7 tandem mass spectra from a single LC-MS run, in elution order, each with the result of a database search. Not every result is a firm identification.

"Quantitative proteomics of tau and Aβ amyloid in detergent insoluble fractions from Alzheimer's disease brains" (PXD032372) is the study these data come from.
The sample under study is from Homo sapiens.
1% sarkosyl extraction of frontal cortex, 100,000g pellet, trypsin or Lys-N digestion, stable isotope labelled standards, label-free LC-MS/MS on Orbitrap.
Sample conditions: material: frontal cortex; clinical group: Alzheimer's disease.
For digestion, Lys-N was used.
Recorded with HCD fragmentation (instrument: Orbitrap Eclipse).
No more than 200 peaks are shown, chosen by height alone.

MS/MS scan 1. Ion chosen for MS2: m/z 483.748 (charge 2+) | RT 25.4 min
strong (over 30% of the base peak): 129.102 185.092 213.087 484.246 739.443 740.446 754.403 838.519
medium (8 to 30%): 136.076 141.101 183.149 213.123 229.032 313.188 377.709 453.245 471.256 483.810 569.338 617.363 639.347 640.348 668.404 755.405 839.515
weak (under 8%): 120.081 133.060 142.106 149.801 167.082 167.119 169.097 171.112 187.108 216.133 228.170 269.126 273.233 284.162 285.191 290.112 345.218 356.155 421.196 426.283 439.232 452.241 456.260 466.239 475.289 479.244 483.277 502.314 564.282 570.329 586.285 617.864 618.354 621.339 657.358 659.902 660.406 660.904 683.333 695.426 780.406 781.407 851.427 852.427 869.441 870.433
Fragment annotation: 169.097 is y(2)-H2O+, 185.092 is a(2)+, 187.108 is y(2)+, 213.087 is b(2)+, 284.162 is y(3)+, 313.188 is internal PSK, 377.709 is y(8)++, 471.256 is internal PSKSA, 570.329 is y(6)+, 639.347 is y(7)-H2O+, 640.348 is y(7)-H2O+ isotope, 657.358 is y(7)+, 683.333 is b(7)+, 754.403 is y(8)+, 755.405 is y(8)+ isotope, 851.427 is b(9)+, 852.427 is b(9)+ isotope, 869.441 is y(9)+
Potential peptides:
1) PDPSKSAPAP (prob. 0.99)
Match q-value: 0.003
Source protein: Histone H2B type 3-B (H2BC26, Q8N257)
Residues: 2-11
Precursor neutral mass: 965.481 Da
Stretches of unproven order: K5-A7

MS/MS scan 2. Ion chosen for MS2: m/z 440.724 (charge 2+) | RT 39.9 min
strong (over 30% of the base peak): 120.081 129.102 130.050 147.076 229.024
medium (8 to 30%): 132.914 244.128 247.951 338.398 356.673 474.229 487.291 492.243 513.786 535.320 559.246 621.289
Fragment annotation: 120.081 is imm(F), 130.050 is y(1)-NH3+, 147.076 is y(1)+, 244.128 is b(2)+, 474.229 is b(4)-H2O+, 492.243 is b(4)+, 621.289 is b(5)+
Potential peptides:
1) KDFTELQ (prob. 0.65)
2) DKFTELQ (prob. 0.20)
3) anything else (prob. 0.15)
Precursor neutral mass: 879.433 Da

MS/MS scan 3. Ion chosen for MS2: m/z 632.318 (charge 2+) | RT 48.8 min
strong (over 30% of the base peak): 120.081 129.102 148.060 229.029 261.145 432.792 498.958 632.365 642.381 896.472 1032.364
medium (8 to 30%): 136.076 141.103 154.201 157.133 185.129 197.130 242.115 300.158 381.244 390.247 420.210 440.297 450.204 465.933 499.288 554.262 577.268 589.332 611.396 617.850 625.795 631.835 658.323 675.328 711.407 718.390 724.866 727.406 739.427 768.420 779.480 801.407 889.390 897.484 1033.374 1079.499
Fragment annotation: nothing assigned
Potential peptides: no confident match
Precursor neutral mass: 1262.621 Da

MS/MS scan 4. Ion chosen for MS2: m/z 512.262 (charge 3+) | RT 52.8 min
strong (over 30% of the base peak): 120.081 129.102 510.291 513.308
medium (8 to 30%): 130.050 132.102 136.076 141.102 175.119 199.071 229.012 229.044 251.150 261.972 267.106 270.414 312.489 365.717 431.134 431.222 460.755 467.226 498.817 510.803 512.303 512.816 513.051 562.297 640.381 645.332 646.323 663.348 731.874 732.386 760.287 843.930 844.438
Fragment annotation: nothing assigned
Potential peptides: unassigned
Precursor neutral mass: 1533.764 Da

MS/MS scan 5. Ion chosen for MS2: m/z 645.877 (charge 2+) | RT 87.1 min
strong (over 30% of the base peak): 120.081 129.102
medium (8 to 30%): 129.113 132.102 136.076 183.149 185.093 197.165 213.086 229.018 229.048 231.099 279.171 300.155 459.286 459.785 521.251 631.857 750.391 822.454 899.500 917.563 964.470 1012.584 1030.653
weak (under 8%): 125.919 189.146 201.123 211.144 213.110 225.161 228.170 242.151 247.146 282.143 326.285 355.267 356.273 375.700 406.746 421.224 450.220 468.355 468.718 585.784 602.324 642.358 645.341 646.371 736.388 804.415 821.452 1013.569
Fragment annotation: 120.081 is imm(F), 132.102 is y(1)+, 279.171 is y(2)+, 899.500 is b(8)+, 1012.584 is b(9)+
Potential peptides:
1) KKVPLDMSLFL (prob. 0.95)
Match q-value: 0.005
Source protein: Unconventional myosin-Va (MYO5A, Q9Y4I1)
Residues: 1146-1156
Precursor neutral mass: 1289.739 Da
Stretches of unproven order: K1-S8

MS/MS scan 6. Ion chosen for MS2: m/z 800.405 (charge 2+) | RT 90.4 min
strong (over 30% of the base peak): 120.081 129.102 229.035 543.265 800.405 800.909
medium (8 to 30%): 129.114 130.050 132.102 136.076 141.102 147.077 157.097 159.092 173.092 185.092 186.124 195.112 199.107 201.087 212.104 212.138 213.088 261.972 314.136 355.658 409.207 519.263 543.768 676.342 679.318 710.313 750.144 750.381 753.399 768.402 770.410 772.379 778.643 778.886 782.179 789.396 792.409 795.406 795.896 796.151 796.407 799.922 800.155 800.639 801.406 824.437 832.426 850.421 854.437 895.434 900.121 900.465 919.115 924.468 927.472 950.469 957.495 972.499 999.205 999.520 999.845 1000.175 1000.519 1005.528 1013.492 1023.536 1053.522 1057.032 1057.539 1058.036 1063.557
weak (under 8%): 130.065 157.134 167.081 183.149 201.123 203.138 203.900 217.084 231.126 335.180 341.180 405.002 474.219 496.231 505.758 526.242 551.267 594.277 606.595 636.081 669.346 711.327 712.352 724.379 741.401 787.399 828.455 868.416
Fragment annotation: nothing assigned
Potential peptides: no peptide assigned
Precursor neutral mass: 1598.795 Da

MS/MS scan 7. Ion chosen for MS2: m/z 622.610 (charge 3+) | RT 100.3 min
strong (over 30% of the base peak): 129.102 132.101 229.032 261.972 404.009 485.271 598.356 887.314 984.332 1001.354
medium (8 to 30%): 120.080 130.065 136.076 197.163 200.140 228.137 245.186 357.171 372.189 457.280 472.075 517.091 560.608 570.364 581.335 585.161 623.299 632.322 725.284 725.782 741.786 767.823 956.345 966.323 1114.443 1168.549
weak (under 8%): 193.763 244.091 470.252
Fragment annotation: nothing assigned
Potential peptides: not identified
Precursor neutral mass: 1864.808 Da